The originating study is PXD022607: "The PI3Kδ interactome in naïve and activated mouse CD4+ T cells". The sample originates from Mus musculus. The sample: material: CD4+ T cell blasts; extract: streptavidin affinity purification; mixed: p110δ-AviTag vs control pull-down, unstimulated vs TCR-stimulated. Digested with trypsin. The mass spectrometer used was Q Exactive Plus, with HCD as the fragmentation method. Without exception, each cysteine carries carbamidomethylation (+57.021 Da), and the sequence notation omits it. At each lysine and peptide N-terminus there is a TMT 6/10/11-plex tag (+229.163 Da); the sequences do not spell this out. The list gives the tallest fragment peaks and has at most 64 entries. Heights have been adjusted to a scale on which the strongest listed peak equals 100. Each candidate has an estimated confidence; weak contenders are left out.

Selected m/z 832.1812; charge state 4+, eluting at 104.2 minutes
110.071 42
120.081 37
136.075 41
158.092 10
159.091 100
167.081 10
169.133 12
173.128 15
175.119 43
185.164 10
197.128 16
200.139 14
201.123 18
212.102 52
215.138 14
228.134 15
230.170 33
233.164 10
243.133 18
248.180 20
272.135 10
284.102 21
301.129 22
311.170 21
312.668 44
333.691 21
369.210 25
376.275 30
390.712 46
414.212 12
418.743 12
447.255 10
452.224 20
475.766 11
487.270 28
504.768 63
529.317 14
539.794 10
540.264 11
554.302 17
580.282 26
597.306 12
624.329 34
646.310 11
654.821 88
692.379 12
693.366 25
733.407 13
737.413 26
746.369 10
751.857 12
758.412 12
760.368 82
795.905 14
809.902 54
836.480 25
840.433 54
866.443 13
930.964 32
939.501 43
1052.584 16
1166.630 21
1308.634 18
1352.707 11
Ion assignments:
y1 +R 175.119
y3 +YN 452.224
y4 +Q 580.282
y5 +I 693.366
y6 +F 840.433
y7 +V 939.501
y8 +L 1052.584
y9 +N 1166.630
y10 +W 1352.707
b3 +DAA 487.270
b4 +H 624.329
b4++ 312.668
b5 +L 737.413
b5++ 369.210
b6 +V 836.480
b6++ 418.743
b7++ +N 475.766
b8++ +Q 539.794
b9++ +D 597.306
b10 +D 1308.634
b10++ 654.821
b12++ +PN 760.368
b13++ +V 809.902
b14++ +L 866.443
b15++ +E 930.964
y1-NH3 158.092
y2-NH3 272.135
b10-NH3++ 646.310
b12-NH3++ 751.857
int NL-CO 200.139
int PN 212.102
int LE-CO 215.138
int NL 228.134
int LE 243.133
int WN 301.129
int PNV 311.170
int IWN 414.212
immonium H 110.071
immonium F 120.081
immonium Y 136.075
immonium W 159.091
cleaved tag 230.170
Proposed sequence: DAAHLVNQDDPNVLEIWNLVFIQYNR
Estimated probability: 99%
Modifications: only the fixed ones | Backbone bonds with an ion: 21 of 25 | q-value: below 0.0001 | From protein: Alanine--tRNA ligase, cytoplasmic (Aars1, Q8BGQ7) | Protein positions: 199-224 | Precursor neutral mass: 3324.696 Da | Order not fixed by the main ion series: D1-A3, P11-N12, Y24-N25